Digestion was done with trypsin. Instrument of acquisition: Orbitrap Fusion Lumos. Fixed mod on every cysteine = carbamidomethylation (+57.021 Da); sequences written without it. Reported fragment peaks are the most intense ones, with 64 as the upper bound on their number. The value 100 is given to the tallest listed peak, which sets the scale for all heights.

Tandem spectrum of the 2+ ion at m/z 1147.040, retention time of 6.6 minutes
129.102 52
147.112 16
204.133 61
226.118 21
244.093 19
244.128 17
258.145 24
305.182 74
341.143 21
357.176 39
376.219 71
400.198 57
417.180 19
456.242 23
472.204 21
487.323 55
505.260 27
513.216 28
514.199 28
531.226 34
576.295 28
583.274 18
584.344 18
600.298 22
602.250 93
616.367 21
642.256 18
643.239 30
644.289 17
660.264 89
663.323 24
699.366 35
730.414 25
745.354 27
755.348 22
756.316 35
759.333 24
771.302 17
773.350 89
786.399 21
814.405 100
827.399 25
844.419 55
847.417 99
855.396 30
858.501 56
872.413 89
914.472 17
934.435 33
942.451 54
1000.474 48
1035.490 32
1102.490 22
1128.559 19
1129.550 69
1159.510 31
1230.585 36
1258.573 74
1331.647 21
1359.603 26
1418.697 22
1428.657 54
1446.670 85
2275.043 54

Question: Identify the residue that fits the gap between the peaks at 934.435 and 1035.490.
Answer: Gap 101.055: threonine (T), residue mass 101.048.

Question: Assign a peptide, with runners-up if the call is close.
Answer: RQDSDLVQCGVTSPSSAEATGK, 0.99

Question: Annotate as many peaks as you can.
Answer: 147.112: y1, 204.133: y2, 305.182: y3, 376.219: y4, 505.260: y5, 576.295: y6, 663.323: y7, 847.417: y9, 934.435: y10, 1035.490: y11, 400.198: b3, 602.250: b5, 814.405: b7, 942.451: b8, 1102.490: b9, 1159.510: b10, 1258.573: b11, 1446.670: b13, 129.102: y1-H2O, 1428.657: b13-H2O, 1230.585: a11, 244.093: internal-QD, 258.145: internal-GVT, 456.242: internal-DLVQ, 472.204: internal-PSSAE